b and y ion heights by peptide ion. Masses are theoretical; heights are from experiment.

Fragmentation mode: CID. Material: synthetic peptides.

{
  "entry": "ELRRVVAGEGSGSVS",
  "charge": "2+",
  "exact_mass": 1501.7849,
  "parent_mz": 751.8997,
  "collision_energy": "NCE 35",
  "mz_array": [243.13, 292.15, 349.17, 399.24, 412.76, 436.20, 441.27, 493.23, 505.79, 534.30, 552.79, 555.34, 577.82, 606.33, 622.27, 630.84, 649.84, 654.40, 679.29, 687.38, 699.38, 753.47, 824.51, 849.39, 881.53, 948.46, 1010.57, 1067.60, 1104.56, 1154.63, 1211.65, 1260.67, 1298.68, 1397.75],
  "intensity_array": [2, 2, 5, 19, 10, 8, 85, 23, 305, 38, 12, 36, 37, 41, 19, 43, 222, 18, 29, 999, 327, 3, 17, 8, 15, 6, 17, 4, 49, 2, 3, 1, 3, 1],
  "assignment": ["b2", "y3", "y4", "b3", "b7++", "y5", "b8++", "y6", "b9++", "b10++", "y12++", "b4", "b11++", "b12++", "y7", "y13++", "b13++", "b5", "y8", "y14++", "b14++", "b6", "b7", "y10", "b8", "y11", "b9", "b10", "y12", "b11", "b12", "y13", "b13", "b14"]
}

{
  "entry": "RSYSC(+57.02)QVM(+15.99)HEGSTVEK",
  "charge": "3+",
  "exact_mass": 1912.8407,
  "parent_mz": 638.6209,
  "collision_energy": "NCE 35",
  "mz_array": [204.11, 244.14, 276.16, 282.16, 327.64, 375.19, 375.22, 391.67, 407.20, 441.20, 443.72, 476.27, 494.24, 514.72, 517.23, 563.30, 566.77, 583.25, 620.33, 647.77, 654.27, 676.28, 710.81, 719.80, 749.37, 754.33, 770.32, 782.33, 819.85, 835.86, 879.38, 881.39, 884.37, 886.43, 1028.43, 1033.46, 1132.53, 1165.49, 1260.59, 1294.53, 1420.62],
  "intensity_array": [3, 12, 78, 3, 19, 29, 29, 56, 41, 116, 237, 80, 91, 75, 204, 72, 121, 222, 480, 126, 85, 119, 66, 113, 313, 40, 89, 336, 205, 28, 69, 300, 999, 397, 174, 204, 21, 24, 1, 2, 1],
  "assignment": ["b3++", "b2", "y2", "y5++", "b5++", "y7++", "y3", "b6++", "b3", "b7++", "y8++", "y4", "b4", "b8++", "y9++", "y5", "y10++", "b9++", "y6", "b10++", "b5", "b11++", "y12++", "b12++", "y7", "y13++", "b13++", "b6", "b14++", "y14++", "y15++", "b7", "b15++", "y8", "b8", "y9", "y10", "b9", "y11", "b10", "y12"]
}

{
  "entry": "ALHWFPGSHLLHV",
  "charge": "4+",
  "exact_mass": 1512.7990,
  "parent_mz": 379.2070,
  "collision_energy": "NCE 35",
  "mz_array": [118.09, 128.08, 161.60, 185.13, 206.80, 235.81, 241.16, 254.81, 255.15, 287.16, 309.69, 322.19, 328.17, 336.19, 345.17, 353.21, 368.23, 381.72, 398.21, 405.21, 420.56, 430.24, 443.90, 466.25, 481.59, 503.78, 508.27, 517.25, 573.80, 596.82, 618.37, 630.34, 655.34, 665.35, 705.40, 762.43, 809.41, 859.48, 896.44],
  "intensity_array": [4, 1, 1, 8, 2, 1, 3, 9, 9, 259, 13, 10, 149, 11, 6, 6, 11, 1, 11, 6, 1, 999, 163, 46, 180, 6, 9, 4, 1, 9, 2, 7, 49, 1, 1, 2, 1, 1, 1],
  "assignment": ["y1", "y2++", "b3++", "b2", "y5+++", "y6+++", "y4++", "y7+++", "y2", "y8+++", "y5++", "b3", "b5++", "y9+++", "b9+++", "y6++", "y3", "y7++", "y10+++", "b7++", "b11+++", "y8++", "y11+++", "b12+++", "y12+++", "y9++", "b4", "b9++", "b10++", "y10++", "y5", "b11++", "b5", "y11++", "y6", "y7", "b7", "y8", "b8"]
}

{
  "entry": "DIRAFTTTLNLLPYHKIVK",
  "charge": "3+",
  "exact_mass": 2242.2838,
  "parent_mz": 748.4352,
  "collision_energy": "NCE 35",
  "mz_array": [229.12, 244.18, 246.18, 302.17, 352.69, 359.27, 385.22, 394.24, 403.21, 442.77, 453.74, 456.26, 487.36, 499.31, 510.28, 567.30, 603.32, 612.88, 623.84, 624.42, 669.42, 680.39, 704.37, 728.91, 770.47, 787.48, 805.42, 810.44, 878.97, 884.54, 894.52, 906.47, 930.04, 943.02, 997.62, 999.56, 1019.55, 1049.10, 1064.64, 1110.70, 1133.59, 1224.75, 1246.68, 1337.83, 1359.76, 1456.82, 1619.88, 1756.94],
  "intensity_array": [11, 8, 20, 4, 3, 18, 33, 11, 6, 101, 13, 14, 45, 56, 44, 90, 72, 26, 263, 304, 38, 42, 192, 23, 19, 54, 72, 18, 29, 999, 20, 110, 30, 55, 158, 160, 89, 221, 10, 43, 138, 42, 108, 2, 76, 2, 2, 1],
  "assignment": ["b2", "y4++", "y2", "b5++", "b6++", "y3", "b3", "y6++", "b7++", "y7++", "b8++", "b4", "y4", "y8++", "b9++", "b10++", "b5", "y10++", "b11++", "y5", "y11++", "b12++", "b6", "b13++", "y13++", "y6", "b7", "b14++", "b15++", "y7", "y15++", "b8", "y16++", "b16++", "y8", "b17++", "b9", "b18++", "y18++", "y9", "b10", "y10", "b11", "y11", "b12", "b13", "b14", "b15"]
}

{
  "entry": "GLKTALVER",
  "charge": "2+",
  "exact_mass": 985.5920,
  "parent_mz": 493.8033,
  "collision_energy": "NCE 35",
  "mz_array": [171.11, 175.12, 236.15, 294.18, 299.21, 304.16, 342.23, 344.70, 400.26, 403.23, 406.75, 408.75, 465.29, 471.29, 516.31, 584.38, 587.35, 683.45, 688.40, 812.49, 816.49],
  "intensity_array": [9, 41, 2, 1, 75, 41, 1, 2, 257, 97, 1, 660, 24, 86, 176, 59, 403, 36, 999, 48, 110],
  "assignment": ["b2", "y1", "b5++", "y5++", "b3", "y2", "b7++", "y6++", "b4", "y3", "b8++", "y7++", "y8++", "b5", "y4", "b6", "y5", "b7", "y6", "b8", "y7"]
}

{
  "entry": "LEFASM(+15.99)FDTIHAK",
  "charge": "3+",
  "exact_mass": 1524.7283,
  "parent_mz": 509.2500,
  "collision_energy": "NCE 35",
  "mz_array": [147.11, 178.11, 218.15, 243.13, 285.17, 342.69, 355.21, 390.20, 416.22, 461.24, 468.29, 489.74, 533.26, 548.27, 568.77, 569.34, 642.31, 654.80, 684.37, 690.32, 695.31, 831.44, 842.38, 957.40, 978.47, 1058.45, 1065.50],
  "intensity_array": [1, 1, 4, 105, 3, 1, 7, 12, 5, 6, 4, 7, 51, 1, 95, 95, 999, 3, 9, 4, 5, 10, 1, 1, 1, 1, 3],
  "assignment": ["y1", "y3++", "y2", "b2", "y5++", "y6++", "y3", "b3", "y7++", "b4", "y4", "y8++", "y9++", "b5", "y10++", "y5", "y11++", "b11++", "y6", "b12++", "b6", "y7", "b7", "b8", "y8", "b9", "y9"]
}

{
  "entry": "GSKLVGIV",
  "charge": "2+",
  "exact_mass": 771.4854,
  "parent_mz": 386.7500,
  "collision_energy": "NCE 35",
  "mz_array": [118.09, 145.06, 193.62, 231.17, 243.16, 273.16, 288.19, 328.21, 358.24, 387.26, 485.31, 500.34, 542.33, 628.44, 655.41],
  "intensity_array": [145, 36, 1, 25, 2, 34, 316, 277, 44, 1, 384, 20, 52, 136, 999],
  "assignment": ["y1", "b2", "b4++", "y2", "b5++", "b3", "y3", "b7++", "y7++", "y4", "b5", "y5", "b6", "y6", "b7"]
}

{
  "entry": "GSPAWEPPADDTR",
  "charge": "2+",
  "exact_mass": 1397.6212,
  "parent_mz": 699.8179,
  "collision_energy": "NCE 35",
  "mz_array": [242.11, 276.17, 313.15, 386.19, 391.19, 450.71, 499.23, 506.22, 543.75, 577.26, 627.79, 628.27, 671.31, 674.31, 725.33, 771.36, 822.38, 893.42, 900.41, 1008.44, 1086.49, 1123.47, 1157.52, 1224.52, 1254.57],
  "intensity_array": [5, 26, 24, 7, 8, 1, 154, 10, 23, 6, 999, 999, 17, 35, 24, 886, 3, 12, 266, 6, 103, 31, 9, 2, 1],
  "assignment": ["b3", "y2", "b4", "y7++", "y3", "y8++", "b5", "y4", "y9++", "y5", "y11++", "b6", "y12++", "y6", "b7", "y7", "b8", "b9", "y8", "b10", "y9", "b11", "y10", "b12", "y11"]
}

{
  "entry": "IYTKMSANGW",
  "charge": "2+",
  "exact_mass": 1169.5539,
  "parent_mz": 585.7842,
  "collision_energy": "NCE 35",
  "mz_array": [205.10, 262.12, 277.15, 319.17, 376.16, 378.20, 397.19, 398.21, 447.20, 455.23, 506.30, 529.24, 534.23, 637.34, 665.27, 724.37, 793.37, 795.41, 894.41, 909.45, 966.47, 1057.48],
  "intensity_array": [107, 103, 280, 9, 72, 85, 16, 17, 71, 31, 73, 51, 105, 77, 84, 132, 104, 118, 999, 115, 165, 60],
  "assignment": ["y1", "y2", "b2", "b5++", "y3", "b3", "y7++", "b7++", "y4", "b8++", "b4", "y9++", "y5", "b5", "y6", "b6", "y7", "b7", "y8", "b8", "b9", "y9"]
}

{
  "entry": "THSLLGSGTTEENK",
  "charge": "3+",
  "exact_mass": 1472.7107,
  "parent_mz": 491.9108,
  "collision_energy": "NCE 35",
  "mz_array": [147.11, 239.11, 261.16, 276.66, 305.17, 310.65, 326.15, 348.69, 361.17, 377.20, 390.20, 427.72, 433.20, 439.23, 461.71, 478.25, 519.24, 542.77, 552.31, 607.29, 609.34, 618.31, 620.29, 664.31, 696.37, 721.34, 753.39, 778.36, 854.44, 865.39, 922.41, 955.48],
  "intensity_array": [17, 282, 324, 28, 21, 116, 91, 144, 148, 117, 361, 547, 111, 132, 126, 320, 478, 255, 368, 80, 999, 32, 518, 211, 229, 147, 88, 74, 54, 5, 5, 5],
  "assignment": ["y1", "b2", "y2", "b5++", "b6++", "y5++", "b3", "b7++", "y6++", "b8++", "y3", "b9++", "y8++", "b4", "y9++", "b10++", "y4", "b11++", "b5", "b12++", "b6", "y12++", "y5", "b13++", "b7", "y6", "b8", "y7", "b9", "y8", "y9", "b10"]
}